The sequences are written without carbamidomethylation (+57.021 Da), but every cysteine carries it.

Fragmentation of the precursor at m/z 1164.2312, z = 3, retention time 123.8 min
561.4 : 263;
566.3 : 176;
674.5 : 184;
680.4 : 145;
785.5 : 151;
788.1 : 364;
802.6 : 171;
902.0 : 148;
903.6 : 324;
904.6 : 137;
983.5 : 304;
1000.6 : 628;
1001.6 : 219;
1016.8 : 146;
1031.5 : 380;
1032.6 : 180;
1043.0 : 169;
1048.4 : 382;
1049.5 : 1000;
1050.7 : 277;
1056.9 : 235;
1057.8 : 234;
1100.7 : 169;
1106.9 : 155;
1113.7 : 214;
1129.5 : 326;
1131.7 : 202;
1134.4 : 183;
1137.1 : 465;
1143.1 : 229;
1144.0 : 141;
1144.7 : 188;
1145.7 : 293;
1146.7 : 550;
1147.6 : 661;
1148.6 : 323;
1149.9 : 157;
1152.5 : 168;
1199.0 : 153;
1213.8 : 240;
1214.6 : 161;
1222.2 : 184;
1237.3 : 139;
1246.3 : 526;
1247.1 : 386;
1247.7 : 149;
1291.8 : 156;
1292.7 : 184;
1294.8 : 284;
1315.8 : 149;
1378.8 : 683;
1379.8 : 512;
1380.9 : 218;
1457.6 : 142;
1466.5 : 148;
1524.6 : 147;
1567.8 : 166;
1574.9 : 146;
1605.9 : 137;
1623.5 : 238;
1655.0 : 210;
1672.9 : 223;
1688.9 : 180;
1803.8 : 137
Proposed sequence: QTRPTITSDPDAM(ox)EQDGGPVSM(ox)LQTQISDIVK
Confidence in the match: high
Elemental formula: C144H240N40O56S2
Calculated monoisotopic mass: 3489.6603 Da
Explained intensity: 40%
Bond coverage: 11 of 31
Residues whose order the peaks leave open: Q1-D9, P10-D16, P19-V20, L23-Q24, S28-I30, V31-K32
Peaks accounted for: y5 561.4 | b5-18 566.3 | y6 674.5 | b6-17 680.4 | y7-17 785.5 | y14^2 788.1 | y7 802.6 | b16^2 902.0 | y8 903.6 | y8 M+1 904.6 | b9-17 983.5 | b9 1000.6 | b9 M+1 1001.6 | b21^2 1100.7 | y10 1144.7 | y23-18^2 1237.3 | y23^2 1246.3 | y11 1291.8 | b24^2 or y24-18^2 1294.8 | y12 1378.8 | y12 M+1 1379.8 | y14 1574.9 | b30^2 1623.5 | b31^2 or y31-18^2 1672.9 | y16 1688.9

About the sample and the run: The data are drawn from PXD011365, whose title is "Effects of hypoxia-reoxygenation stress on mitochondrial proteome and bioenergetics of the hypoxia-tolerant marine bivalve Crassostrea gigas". In terms of species, the sample is from Magallana gigas. The sample: material: gill mitochondria; extract: phosphoprotein-enriched mitochondrial proteins. Protein cleavage by trypsin. Fragmented by CID. Fragment tolerance: 0.5 m/z.